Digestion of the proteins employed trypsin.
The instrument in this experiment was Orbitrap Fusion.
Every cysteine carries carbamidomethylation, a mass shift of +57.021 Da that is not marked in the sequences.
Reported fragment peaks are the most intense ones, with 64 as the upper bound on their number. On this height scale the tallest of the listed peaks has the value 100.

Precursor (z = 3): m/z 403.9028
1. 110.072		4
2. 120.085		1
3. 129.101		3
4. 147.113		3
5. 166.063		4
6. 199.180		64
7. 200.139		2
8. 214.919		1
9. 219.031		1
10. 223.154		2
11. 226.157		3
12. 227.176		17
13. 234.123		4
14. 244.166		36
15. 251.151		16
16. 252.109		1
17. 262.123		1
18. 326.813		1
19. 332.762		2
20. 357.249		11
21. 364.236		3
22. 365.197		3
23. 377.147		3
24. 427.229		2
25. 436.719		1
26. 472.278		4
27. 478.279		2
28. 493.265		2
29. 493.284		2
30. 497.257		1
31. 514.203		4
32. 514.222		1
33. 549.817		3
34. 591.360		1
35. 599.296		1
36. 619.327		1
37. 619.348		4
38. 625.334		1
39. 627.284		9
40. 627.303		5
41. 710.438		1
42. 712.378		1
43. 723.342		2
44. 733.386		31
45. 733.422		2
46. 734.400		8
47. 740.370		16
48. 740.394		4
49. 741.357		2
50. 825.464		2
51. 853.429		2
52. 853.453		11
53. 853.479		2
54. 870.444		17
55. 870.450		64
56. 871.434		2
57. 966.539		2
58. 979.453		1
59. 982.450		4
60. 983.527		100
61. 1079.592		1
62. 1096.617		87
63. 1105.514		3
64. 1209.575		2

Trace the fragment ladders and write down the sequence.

The neutral mass is 1208.687 Da for the 3+ precursor at m/z 403.9028.

Take water plus a proton (19.018) as the start and read the y series from the C-terminus:
y1 147.113: +128.095 = K
y2 244.166: +97.053 = P
y3 357.249: +113.083 = L/I
y4 472.278: +115.029 = D
y5 619.348: +147.070 = F
y6 733.386: +114.038 = N
y7 870.444: +137.058 = H
y8 983.527: +113.083 = L/I
y9 1096.617: +113.090 = L/I
MH+ - last y ion: 113.08 = L/I

From a start of one proton (1.007), the b ions read from the N-terminal end:
b2 227.176: +226.169 = a mass that would fit L/I + L/I
b 591.360: +364.184 = a gap (residues unknown)
b 853.453: +262.093 = maybe D + F, or M + M; order not shown
b 966.539: +113.086 = L/I
MH+ - H2O - last b ion: 225.14 = maybe K + P; order not shown

The peptide IIIHNFDIPK is the match, with a theoretical mass of 1208.692 Da. Caveat: nothing in these steps tells L from I.

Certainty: secure, 99%
Peak annotations: 147.11 y1 | 244.17 y2 | 357.25 y3 | 472.28 y4 | 619.35 y5 | 733.39 y6 | 870.44 y7 | 983.53 y8 | 1096.62 y9 | 227.18 b2 | 591.36 b5 | 853.45 b7 | 427.23 b7²⁺ | 966.54 b8 | 129.10 y1-H2O | 853.43 y7-NH3 | 1079.59 y9-NH3 | 199.18 a2 | 825.46 a7 | 223.15 int. IH-CO | 251.15 int. IH | 252.11 int. HN | 364.24 int. IIH | 377.15 int. NFD | 478.28 int. IIHN | 514.20 int. HNFD | 110.07 Imm-H